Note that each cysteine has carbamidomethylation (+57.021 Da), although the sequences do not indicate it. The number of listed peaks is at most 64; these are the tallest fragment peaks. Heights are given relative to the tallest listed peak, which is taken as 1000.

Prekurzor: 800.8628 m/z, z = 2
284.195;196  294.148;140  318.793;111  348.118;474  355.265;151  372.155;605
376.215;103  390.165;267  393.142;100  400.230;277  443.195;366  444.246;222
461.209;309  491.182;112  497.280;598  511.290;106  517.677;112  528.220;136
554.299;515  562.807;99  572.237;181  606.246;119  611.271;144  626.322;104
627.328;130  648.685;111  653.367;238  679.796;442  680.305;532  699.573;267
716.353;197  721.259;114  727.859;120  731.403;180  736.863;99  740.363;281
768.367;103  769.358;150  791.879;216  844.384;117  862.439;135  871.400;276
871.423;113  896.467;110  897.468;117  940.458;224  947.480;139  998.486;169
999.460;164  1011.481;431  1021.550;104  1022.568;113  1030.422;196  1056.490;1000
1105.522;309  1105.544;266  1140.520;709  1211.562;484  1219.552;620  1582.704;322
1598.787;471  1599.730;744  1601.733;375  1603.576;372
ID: EIM(+15.99)AEDDQVFLM(+15.99)K, 99%
Formula: C68H109N15O25S2
Bond coverage: 8 of 12
Protein match: Dynein light intermediate chain (DYNC1LI1, A0AAA9T781)
Location: 366-378
Measured neutral mass: 1599.711 Da
Peak identities:
- 1140.520: y9+
- 372.155: b3-H2O+
- 554.299: y4+
- 1211.562: y10+
- 679.796: y11++
- 1011.481: y8+
- 443.195: b4-H2O+
- 461.209: b4+
- 390.165: b3+
- 653.367: y5+
- 572.237: b5-H2O+
- 294.148: y2+
- 947.480: y8-CH4SO+
- 897.468: y7+ M+1
- 896.467: y7+
Probable co-eluting peptide: VALVYGQMNEPPGAR, charge 2, m/z 801.40; its peaks: b3+ 284.195, y4+ 400.230, y5+ 497.280, y6+ 626.322, b7+ 731.403, y7+ 740.363, y9+ 999.460, y10+ 1056.490, y11+ 1219.552

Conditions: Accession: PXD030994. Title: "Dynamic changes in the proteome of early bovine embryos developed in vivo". This sample is of Bos taurus origin. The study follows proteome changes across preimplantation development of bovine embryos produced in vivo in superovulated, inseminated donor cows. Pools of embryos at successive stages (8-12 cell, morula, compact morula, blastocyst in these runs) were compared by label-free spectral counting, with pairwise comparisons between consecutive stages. Cleaved with trypsin. Spectrometer: timsTOF Pro.